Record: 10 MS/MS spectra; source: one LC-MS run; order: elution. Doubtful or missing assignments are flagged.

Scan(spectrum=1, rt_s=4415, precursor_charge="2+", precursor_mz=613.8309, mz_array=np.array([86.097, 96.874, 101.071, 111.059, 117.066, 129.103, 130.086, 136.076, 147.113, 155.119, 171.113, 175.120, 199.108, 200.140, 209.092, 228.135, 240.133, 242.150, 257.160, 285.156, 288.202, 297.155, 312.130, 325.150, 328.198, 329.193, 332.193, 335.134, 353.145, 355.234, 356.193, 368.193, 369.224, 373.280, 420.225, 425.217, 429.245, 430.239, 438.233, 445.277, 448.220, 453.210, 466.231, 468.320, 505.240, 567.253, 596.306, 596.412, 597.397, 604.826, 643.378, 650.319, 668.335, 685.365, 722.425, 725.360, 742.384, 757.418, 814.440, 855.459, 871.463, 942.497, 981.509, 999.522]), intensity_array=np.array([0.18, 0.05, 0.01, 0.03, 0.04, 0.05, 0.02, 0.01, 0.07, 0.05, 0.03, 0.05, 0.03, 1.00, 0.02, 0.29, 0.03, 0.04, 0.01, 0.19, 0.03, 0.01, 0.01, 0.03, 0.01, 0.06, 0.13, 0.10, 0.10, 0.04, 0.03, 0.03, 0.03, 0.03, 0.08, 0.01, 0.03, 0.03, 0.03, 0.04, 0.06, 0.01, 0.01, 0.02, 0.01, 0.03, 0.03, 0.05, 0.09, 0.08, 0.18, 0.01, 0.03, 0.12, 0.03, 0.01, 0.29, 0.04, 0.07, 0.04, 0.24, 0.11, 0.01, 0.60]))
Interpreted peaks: 147.113 [y1 +K] | 332.193 [y3 +GQ] | 445.277 [y4 +I] | 643.378 [y6 +PT] | 757.418 [y7 +N] | 814.440 [y8 +G] | 871.463 [y9 +G] | 942.497 [y10 +A] | 999.522 [y11 +G] | 228.135 [b2 +[+57.0215]-GL] | 285.156 [b3 +G] | 356.193 [b4 +A] | 129.103 [y1-H2O] | 130.086 [y1-NH3] | 981.509 [y11-H2O] | 567.253 [b7-NH3] | 200.140 [a2] | 257.160 [a3] | 328.198 [a4] | 604.826 [precursor-H2O++] | 171.113 [int. LG] | 199.108 [int. PT] | 242.150 [int. LGA] | 86.097 [immonium L/I] | 101.071 [immonium Q]
Rank 1: [+57.0215]-GLGAGGNPTIGQK
P(correct): 45%

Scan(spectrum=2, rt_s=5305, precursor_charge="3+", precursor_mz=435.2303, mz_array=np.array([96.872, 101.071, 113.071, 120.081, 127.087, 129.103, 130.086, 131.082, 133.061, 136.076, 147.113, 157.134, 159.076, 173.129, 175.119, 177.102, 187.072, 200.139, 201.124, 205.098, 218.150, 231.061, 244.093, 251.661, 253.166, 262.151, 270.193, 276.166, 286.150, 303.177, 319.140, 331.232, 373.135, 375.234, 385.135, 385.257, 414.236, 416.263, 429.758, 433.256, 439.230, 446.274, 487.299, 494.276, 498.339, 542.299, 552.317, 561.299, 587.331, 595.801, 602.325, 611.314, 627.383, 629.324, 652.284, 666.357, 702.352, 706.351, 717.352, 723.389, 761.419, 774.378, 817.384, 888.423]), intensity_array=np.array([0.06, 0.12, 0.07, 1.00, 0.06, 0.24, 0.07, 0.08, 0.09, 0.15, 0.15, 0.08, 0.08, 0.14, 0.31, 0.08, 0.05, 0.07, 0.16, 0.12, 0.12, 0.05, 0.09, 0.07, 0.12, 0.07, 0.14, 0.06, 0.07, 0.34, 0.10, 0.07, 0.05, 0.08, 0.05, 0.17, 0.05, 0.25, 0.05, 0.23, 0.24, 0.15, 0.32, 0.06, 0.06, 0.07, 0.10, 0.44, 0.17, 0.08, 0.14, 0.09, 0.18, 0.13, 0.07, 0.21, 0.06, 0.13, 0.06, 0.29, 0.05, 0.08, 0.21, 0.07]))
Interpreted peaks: 175.119 [y1 +R] | 303.177 [y2 +Q] | 416.263 [y3 +I] | 487.299 [y4 +A] | 602.325 [y5 +D] | 717.352 [y6 +N[+0.9840]] | 774.378 [y7 +G] | 595.801 [y10++ +RYP] | 270.193 [b2 +LR] | 433.256 [b3 +Y] | 587.331 [b5 +PG] | 702.352 [b6 +N[+0.9840]] | 817.384 [b7 +D] | 888.423 [b8 +A] | 286.150 [y2-NH3] | 253.166 [b2-NH3] | 127.087 [b2-NH3++] | 385.135 [int. PGN[+0.9840]D] | 101.071 [immonium Q] | 136.076 [immonium Y]
Rank 1: LRYPGN[+0.9840]DAIQR
P(correct): 99%
Chemical formula: C56H90N18O18
Precursor error: +0.8 ppm
Bonds covered: 10 of 10
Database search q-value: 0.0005

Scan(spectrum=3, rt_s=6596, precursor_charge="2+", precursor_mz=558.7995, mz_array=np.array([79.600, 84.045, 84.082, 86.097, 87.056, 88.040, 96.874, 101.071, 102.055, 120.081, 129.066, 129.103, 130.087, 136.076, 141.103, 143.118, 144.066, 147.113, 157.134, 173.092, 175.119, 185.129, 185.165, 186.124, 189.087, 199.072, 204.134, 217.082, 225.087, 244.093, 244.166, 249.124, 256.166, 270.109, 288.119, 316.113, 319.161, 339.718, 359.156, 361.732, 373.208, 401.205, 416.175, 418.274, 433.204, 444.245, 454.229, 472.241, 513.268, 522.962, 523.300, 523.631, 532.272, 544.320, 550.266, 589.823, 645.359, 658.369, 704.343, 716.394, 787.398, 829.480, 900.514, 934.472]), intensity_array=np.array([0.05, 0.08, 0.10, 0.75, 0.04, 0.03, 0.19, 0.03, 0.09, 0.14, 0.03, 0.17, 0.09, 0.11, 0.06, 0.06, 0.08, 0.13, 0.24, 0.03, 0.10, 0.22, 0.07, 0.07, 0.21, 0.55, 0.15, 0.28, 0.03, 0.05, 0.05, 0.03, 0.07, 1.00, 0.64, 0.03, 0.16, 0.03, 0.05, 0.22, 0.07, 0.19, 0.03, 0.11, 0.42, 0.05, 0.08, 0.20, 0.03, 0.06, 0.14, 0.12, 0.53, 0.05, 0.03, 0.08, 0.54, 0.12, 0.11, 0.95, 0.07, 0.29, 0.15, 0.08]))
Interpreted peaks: 147.113 [y1 +K] | 319.161 [y2 +D[+57.0215]] | 433.204 [y3 +N] | 532.272 [y4 +V] | 645.359 [y5 +I] | 716.394 [y6 +A] | 829.480 [y7 +L] | 900.514 [y8 +A] | 217.082 [b2 +DT] | 288.119 [b3 +A] | 401.205 [b4 +L] | 472.241 [b5 +A] | 129.103 [y1-H2O] | 130.087 [y1-NH3] | 416.175 [y3-NH3] | 199.072 [b2-H2O] | 270.109 [b3-H2O] | 454.229 [b5-H2O] | 88.040 [a1] | 189.087 [a2] | 373.208 [a4] | 444.245 [a5] | 157.134 [int. AL-CO] | 173.092 [int. TA] | 185.129 [int. AL] | 256.166 [int. ALA] | 84.082 [immonium K-NH3] | 86.097 [immonium L/I] | 87.056 [immonium N]
Rank 1: DTALAIVND[+57.0215]K
P(correct): 70%

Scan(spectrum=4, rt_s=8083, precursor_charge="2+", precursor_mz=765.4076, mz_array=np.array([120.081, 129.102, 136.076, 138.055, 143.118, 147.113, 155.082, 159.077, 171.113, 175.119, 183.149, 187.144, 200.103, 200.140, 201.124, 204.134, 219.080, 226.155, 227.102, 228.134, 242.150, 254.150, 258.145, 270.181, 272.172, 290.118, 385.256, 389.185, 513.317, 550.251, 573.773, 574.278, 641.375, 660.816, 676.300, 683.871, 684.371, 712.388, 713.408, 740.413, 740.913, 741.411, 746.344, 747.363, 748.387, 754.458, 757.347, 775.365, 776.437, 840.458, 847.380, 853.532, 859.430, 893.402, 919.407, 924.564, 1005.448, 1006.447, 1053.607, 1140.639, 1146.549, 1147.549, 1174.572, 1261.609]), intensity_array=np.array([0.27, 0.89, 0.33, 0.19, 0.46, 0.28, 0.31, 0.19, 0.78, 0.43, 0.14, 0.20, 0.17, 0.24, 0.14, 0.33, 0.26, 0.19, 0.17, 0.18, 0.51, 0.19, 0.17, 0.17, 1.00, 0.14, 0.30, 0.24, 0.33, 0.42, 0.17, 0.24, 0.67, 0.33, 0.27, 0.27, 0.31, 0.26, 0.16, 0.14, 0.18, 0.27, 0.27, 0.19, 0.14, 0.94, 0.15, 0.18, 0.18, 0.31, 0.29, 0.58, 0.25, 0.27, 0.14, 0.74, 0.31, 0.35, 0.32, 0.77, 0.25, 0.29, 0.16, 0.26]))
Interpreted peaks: 175.119 [y1 +R] | 272.172 [y2 +P] | 385.256 [y3 +L] | 513.317 [y4 +Q] | 641.375 [y5 +Q] | 754.458 [y6 +L] | 853.532 [y7 +V] | 924.564 [y8 +A] | 1053.607 [y9 +E] | 1140.639 [y10 +S] | 171.113 [b2 +VA] | 242.150 [b3 +A] | 389.185 [b4 +M[+15.9949]] | 676.300 [b7 +SEA] | 775.365 [b8 +V] | 143.118 [a2] | 219.080 [int. AM[+15.9949]] | 290.118 [int. AAM[+15.9949]]
Rank 1: VAAM[+15.9949]SEAVLQQLPR via the M+1 peak
P(correct): 90%
Chemical formula: C65H113N19O21S
Bonds covered: 12 of 13
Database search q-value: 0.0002

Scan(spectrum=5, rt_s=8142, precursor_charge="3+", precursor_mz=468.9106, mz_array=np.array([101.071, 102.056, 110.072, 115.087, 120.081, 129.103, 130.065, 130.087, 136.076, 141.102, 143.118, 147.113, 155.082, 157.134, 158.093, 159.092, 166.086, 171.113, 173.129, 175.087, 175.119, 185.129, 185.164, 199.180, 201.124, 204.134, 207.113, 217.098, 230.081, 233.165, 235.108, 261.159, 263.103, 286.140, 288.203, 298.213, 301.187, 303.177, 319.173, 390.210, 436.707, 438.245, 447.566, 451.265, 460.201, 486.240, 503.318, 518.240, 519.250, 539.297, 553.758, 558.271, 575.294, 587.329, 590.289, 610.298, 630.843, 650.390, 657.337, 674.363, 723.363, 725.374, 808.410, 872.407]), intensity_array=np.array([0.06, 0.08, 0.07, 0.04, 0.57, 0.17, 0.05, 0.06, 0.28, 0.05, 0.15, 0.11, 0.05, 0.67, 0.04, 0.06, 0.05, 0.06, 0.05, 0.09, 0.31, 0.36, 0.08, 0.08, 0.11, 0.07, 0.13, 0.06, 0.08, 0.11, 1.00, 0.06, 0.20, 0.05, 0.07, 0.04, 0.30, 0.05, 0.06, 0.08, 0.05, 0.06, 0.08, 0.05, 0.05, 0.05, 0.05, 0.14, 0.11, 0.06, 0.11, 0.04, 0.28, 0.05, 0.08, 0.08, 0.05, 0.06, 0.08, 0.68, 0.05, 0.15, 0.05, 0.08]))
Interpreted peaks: 147.113 [y1 +K] | 204.134 [y2 +G] | 301.187 [y3 +P] | 438.245 [y4 +H] | 539.297 [y5 +T] | 725.374 [y6 +W] | 872.407 [y7 +M[+15.9949]] | 436.707 [y7++] | 518.240 [y8++ +Y] | 553.758 [y9++ +A] | 610.298 [y10++ +L] | 185.129 [b2 +AL] | 298.213 [b3 +L] | 129.103 [y1-H2O] | 130.087 [y1-NH3] | 808.410 [y7-CH4SO] | 486.240 [y8-CH4SO++] | 157.134 [a2] | 110.072 [immonium H] | 136.076 [immonium Y] | 159.092 [immonium W]
Rank 1: ALLAYM[+15.9949]WTHPGK via the M+1 peak
P(correct): 98%
Chemical formula: C66H98N16O16S
Bonds covered: 10 of 11
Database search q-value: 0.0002

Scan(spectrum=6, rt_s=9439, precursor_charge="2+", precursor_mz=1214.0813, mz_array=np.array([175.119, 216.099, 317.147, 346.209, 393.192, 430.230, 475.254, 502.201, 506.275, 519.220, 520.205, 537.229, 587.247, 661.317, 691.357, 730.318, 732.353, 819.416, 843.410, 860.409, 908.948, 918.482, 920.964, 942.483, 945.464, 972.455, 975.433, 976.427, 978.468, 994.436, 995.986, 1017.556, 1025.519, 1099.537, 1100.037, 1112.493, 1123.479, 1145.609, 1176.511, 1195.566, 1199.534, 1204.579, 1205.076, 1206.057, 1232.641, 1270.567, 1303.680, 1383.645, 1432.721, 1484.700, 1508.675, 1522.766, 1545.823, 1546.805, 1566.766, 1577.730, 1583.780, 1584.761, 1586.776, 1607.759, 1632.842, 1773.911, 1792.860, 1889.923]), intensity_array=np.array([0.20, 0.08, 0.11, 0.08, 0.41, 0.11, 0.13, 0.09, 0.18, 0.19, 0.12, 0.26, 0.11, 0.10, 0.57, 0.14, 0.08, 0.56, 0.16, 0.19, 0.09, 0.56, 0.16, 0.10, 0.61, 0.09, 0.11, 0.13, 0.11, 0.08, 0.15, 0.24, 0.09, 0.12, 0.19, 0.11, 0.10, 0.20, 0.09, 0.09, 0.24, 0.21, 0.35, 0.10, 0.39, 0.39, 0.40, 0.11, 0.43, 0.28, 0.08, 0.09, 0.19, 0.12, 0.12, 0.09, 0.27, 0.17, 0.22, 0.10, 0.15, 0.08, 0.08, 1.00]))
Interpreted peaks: 175.119 [y1 +R] | 393.192 [y3 +SM] | 506.275 [y4 +I] | 691.357 [y6 +GQ] | 819.416 [y7 +Q] | 918.482 [y8 +V] | 1017.556 [y9 +V] | 1145.609 [y10 +Q] | 1232.641 [y11 +S] | 1303.680 [y12 +A] | 1432.721 [y13 +E] | 1545.823 [y14 +L] | 1632.842 [y15 +S] | 1792.860 [y16 +C[+57.0215]] | 1889.923 [y17 +P] | 945.464 [y17++] | 995.986 [y18++ +T] | 537.229 [b5] | 994.436 [b9] | 1123.479 [b10 +E] | 1508.675 [b14] | 519.220 [b5-H2O] | 520.205 [b5-NH3] | 976.427 [b9-H2O] | 1176.511 [b11-H2O] | 1204.579 [precursor-H2O++] | 1205.076 [precursor-NH3++] | 216.099 [int. SQ] | 317.147 [int. SQT] | 587.247 [int. PC[+57.0215]SLE]
Rank 1: GYSQTPC[+57.0215]SLEASQVVQGQISMR via the M+1 peak
P(correct): 99%
Chemical formula: C100H164N30O36S2
Bonds covered: 16 of 21
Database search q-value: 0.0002

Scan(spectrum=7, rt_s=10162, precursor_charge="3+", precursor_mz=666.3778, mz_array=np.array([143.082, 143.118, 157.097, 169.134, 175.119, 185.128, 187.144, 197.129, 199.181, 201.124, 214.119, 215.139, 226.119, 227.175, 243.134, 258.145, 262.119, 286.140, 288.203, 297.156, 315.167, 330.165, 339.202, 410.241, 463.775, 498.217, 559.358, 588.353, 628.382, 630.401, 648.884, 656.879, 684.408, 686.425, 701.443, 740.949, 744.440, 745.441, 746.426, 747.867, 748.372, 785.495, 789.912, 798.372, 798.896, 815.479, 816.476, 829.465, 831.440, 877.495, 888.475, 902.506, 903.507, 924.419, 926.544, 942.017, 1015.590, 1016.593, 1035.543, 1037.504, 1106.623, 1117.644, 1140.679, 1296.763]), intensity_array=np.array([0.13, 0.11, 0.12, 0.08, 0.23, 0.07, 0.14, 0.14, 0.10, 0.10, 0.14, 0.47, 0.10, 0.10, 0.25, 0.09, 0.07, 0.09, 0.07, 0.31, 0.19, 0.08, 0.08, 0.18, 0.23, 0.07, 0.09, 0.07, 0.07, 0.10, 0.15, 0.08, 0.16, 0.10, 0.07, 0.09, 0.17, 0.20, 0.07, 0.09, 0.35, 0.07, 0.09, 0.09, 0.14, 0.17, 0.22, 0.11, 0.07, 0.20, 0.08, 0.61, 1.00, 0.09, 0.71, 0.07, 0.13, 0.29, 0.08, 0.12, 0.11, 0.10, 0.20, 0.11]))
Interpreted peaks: 175.119 [y1 +R] | 588.353 [y5] | 926.544 [y8 +PQL] | 463.775 [y8++] | 1140.679 [y10 +TL] | 1296.763 [y12 +GV] | 648.884 [y12++] | 684.408 [y13++ +A] | 740.949 [y14++ +L] | 877.495 [y17++ +DGT] | 942.017 [y18++ +E] | 243.134 [b2 +LE] | 498.217 [b5-H2O] | 902.506 [b18-H2O++] | 215.139 [a2] | 330.165 [a3] | 258.145 [int. GVT] | 286.140 [int. EGV] | 339.202 [int. LPQ]
Rank 1: LEDGTLAGVTLPQLEGVKR via the M+1 peak
P(correct): 99%
Chemical formula: C87H150N24O29
Bonds covered: 9 of 18
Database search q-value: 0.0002

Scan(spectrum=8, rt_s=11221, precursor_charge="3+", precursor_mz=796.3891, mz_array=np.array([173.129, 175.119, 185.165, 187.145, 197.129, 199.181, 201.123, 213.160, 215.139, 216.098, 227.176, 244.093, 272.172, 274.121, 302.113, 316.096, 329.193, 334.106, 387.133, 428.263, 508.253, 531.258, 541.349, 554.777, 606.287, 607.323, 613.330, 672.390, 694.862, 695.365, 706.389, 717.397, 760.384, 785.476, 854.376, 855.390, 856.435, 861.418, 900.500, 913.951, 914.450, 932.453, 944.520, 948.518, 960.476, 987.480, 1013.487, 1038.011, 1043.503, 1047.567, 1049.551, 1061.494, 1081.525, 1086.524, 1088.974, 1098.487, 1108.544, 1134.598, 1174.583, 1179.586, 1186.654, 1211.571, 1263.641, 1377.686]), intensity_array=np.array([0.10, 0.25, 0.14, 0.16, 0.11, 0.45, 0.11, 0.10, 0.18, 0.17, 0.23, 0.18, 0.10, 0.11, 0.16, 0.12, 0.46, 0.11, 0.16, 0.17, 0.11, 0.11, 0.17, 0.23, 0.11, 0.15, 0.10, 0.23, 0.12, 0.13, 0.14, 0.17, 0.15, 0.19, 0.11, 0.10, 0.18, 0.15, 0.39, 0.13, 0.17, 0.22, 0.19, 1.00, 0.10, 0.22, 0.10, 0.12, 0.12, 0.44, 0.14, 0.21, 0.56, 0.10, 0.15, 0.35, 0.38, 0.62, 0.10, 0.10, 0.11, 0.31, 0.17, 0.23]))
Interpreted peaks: 613.330 [y5] | 861.418 [y7 +TM[+15.9949]] | 932.453 [y8 +A] | 1061.494 [y9 +E] | 531.258 [y9++] | 1174.583 [y10 +I] | 302.113 [b2 +DW] | 1098.487 [b9] | 1211.571 [b10 +I] | 606.287 [b10++] | 914.450 [y8-H2O] | 274.121 [a2]
Rank 1: DWIGRPDEEIIEATM[+15.9949]SELHK via the M+2 peak
P(correct): 90%
Chemical formula: C103H161N27O36S
Bonds covered: 7 of 19
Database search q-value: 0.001

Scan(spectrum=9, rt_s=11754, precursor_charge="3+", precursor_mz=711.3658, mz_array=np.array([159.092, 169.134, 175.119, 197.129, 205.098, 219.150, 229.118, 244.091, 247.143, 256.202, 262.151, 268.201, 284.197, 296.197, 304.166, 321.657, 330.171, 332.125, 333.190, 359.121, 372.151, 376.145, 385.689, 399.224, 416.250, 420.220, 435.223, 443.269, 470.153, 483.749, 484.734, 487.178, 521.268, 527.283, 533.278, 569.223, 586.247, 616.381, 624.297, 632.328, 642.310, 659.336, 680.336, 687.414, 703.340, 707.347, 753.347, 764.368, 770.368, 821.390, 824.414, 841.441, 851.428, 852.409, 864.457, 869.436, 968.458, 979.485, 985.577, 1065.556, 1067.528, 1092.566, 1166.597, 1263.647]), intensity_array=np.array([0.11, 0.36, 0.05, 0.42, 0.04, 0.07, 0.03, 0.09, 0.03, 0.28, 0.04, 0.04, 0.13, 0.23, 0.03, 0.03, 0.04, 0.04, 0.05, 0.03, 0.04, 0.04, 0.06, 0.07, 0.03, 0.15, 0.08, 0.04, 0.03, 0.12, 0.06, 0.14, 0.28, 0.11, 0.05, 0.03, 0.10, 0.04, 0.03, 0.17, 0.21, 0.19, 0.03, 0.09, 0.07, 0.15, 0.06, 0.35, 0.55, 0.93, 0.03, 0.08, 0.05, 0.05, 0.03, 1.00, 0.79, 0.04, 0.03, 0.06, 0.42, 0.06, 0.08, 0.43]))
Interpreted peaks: 175.119 [y1 +R] | 262.151 [y2 +S] | 333.190 [y3 +A] | 420.220 [y4 +S] | 521.268 [y5 +T] | 707.347 [y6 +W] | 764.368 [y7 +G] | 821.390 [y8 +G] | 968.458 [y9 +F] | 484.734 [y9++] | 1067.528 [y10 +V] | 1166.597 [y11 +V] | 1263.647 [y12 +P] | 632.328 [y12++] | 284.197 [b2 +[+57.0215]-LI] | 399.224 [b3 +D] | 527.283 [b4 +Q] | 642.310 [b5 +D] | 770.368 [b6 +Q] | 869.436 [b7 +V] | 1065.556 [b9 +PV] | 624.297 [b5-H2O] | 753.347 [b6-NH3] | 851.428 [b7-H2O] | 852.409 [b7-NH3] | 256.202 [a2] | 841.441 [a7] | 169.134 [int. VP-CO] | 197.129 [int. VP] | 205.098 [int. FG] | 219.150 [int. VF-CO] | 229.118 [int. ID] | 244.091 [int. DQ] | 247.143 [int. VF] | 296.197 [int. VPV] | 304.166 [int. VFG] | 359.121 [int. DQD] | 372.151 [int. QDQ] | 443.269 [int. PVVF] | 487.178 [int. DQDQ] | 159.092 [immonium W]
Rank 1: [+57.0215]-LIDQDQVPVVFGGWTSASR
P(correct): 40%

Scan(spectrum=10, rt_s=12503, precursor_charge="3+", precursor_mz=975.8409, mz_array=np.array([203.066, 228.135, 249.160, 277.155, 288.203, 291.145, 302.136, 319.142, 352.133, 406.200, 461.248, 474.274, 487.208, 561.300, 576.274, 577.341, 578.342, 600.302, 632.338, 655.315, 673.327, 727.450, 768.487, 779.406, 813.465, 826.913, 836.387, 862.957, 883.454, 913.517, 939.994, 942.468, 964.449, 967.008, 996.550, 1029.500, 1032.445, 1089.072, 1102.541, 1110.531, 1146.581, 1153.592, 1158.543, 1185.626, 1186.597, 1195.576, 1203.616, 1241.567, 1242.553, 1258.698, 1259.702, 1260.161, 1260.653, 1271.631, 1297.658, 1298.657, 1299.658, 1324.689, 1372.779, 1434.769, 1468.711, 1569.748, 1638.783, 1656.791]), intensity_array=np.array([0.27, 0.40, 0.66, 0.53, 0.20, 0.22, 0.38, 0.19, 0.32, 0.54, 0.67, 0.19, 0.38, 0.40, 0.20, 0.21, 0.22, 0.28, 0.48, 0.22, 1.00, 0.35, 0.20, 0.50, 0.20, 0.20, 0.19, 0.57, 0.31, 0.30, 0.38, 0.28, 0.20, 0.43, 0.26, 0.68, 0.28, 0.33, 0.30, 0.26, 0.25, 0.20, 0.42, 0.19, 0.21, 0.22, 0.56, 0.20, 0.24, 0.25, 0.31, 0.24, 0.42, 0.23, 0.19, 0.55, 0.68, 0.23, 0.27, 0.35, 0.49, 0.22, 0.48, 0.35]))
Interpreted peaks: 288.203 [y2 +LR] | 826.913 [y14++] | 883.454 [y15++ +I] | 939.994 [y16++ +L] | 996.550 [y17++ +I] | 1089.072 [y19++ +GQ] | 1146.581 [y20++ +D] | 1203.616 [y21++ +N] | 1260.161 [y22++ +I] | 1324.689 [y23++ +E] | 277.155 [b2 +LY] | 406.200 [b3 +E] | 1029.500 [b9-NH3] | 249.160 [a2] | 1260.653 [y22++ isotope]
Rank 1: LYEINDGQILIDDNDISKVDLYSLR via the M+1 peak
P(correct): 90%
Chemical formula: C129H206N32O45
Bonds covered: 10 of 24
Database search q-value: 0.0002

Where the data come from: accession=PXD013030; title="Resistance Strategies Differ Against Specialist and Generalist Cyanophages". Sample conditions: organism: Synechococcus; treatment: cyanophage infection. The peptides result from digestion with trypsin. The mass spectrometer used was Q Exactive, with HCD as the fragmentation method.